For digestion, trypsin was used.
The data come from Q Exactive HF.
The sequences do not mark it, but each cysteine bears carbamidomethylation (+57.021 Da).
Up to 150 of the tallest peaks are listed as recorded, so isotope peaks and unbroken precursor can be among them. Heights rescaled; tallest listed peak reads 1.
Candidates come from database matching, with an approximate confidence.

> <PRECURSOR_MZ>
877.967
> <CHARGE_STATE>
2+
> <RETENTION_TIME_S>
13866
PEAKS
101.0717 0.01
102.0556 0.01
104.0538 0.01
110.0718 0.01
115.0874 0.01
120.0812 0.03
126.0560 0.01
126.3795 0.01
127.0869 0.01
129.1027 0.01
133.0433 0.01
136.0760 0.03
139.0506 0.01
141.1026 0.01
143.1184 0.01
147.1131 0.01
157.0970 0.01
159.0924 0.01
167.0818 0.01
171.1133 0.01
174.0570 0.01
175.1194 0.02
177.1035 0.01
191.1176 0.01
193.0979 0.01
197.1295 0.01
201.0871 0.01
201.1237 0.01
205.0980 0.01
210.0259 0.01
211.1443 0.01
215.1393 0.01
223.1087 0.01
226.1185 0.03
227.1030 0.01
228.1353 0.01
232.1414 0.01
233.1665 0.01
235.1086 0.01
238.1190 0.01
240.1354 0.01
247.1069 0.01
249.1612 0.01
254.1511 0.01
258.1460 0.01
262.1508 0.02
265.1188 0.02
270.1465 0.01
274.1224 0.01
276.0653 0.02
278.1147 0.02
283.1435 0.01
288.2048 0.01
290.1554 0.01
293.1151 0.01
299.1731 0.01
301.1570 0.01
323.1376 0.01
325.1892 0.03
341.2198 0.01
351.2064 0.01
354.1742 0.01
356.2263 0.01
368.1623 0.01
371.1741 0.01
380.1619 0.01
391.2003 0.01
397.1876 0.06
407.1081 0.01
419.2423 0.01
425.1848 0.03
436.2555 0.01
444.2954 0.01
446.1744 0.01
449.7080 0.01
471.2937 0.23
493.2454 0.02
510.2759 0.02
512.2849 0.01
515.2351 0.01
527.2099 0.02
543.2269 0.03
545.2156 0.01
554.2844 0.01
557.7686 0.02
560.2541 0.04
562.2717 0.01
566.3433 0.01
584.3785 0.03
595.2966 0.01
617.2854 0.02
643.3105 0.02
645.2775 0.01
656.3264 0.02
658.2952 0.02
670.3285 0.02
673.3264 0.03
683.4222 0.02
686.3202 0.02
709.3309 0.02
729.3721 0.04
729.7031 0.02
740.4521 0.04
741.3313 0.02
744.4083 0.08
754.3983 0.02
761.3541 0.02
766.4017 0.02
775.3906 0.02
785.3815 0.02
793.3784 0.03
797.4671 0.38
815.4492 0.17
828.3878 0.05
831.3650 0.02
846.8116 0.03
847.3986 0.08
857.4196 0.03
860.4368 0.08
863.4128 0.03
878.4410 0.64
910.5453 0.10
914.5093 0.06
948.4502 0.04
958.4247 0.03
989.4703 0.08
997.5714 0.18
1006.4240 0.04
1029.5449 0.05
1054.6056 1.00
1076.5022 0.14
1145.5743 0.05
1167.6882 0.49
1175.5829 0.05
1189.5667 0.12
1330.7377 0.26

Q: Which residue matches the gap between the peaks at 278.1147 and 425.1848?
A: The spacing comes out at 147.0701. That corresponds to phenylalanine (F), residue mass 147.0684.

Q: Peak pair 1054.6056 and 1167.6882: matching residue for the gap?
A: The spacing comes out at 113.0826. That corresponds to leucine or isoleucine (L/I), residue mass 113.0841.

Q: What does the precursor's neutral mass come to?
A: The m/z less the proton mass (1.00728), all multiplied by 2, is 1753.919 Da.

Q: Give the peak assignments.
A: 175.1194 y1 +R, 232.1414 y2 +G, 444.2954 y4 +VL, 683.4222 y7 +PAA, 740.4521 y8 +G, 797.4671 y9 +G, 910.5453 y10 +I, 1054.6056 y12 +GS, 1167.6882 y13 +L, 278.1147 b3 +YGG, 425.1848 b4 +F, 193.0979 a2, 397.1876 a4, 143.1184 internal-LG-CO, 171.1133 internal-LG, 177.1035 internal-GF-CO, 201.1237 internal-SI, 205.0980 internal-GF, 226.1185 internal-GPA, 228.1353 internal-IGG, 240.1354 internal-PAA, 258.1460 internal-LGS, 283.1435 internal-GGPA, 325.1892 internal-IGGP, 341.2198 internal-AVLG, 368.1623 internal-GFY, 120.0812 imm F, 136.0760 imm Y

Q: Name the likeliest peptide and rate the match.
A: YGGFYLGSIGGPAAVLGR (confident)

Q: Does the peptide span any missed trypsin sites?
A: None present.

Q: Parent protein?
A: Fumarate hydratase (TGVEG_267330, V5BD96, Toxoplasma gondii), residues 713 to 730; number of other genes with the same peptide: 1.

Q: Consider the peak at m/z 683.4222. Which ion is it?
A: That's y7 at m/z 683.4222, in other words the last 7 residues (PAAVLGR), charge 1+.

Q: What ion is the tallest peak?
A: The identity of the m/z 1054.6056 peak is y12: the last 12 residues (GSIGGPAAVLGR), charge 1+.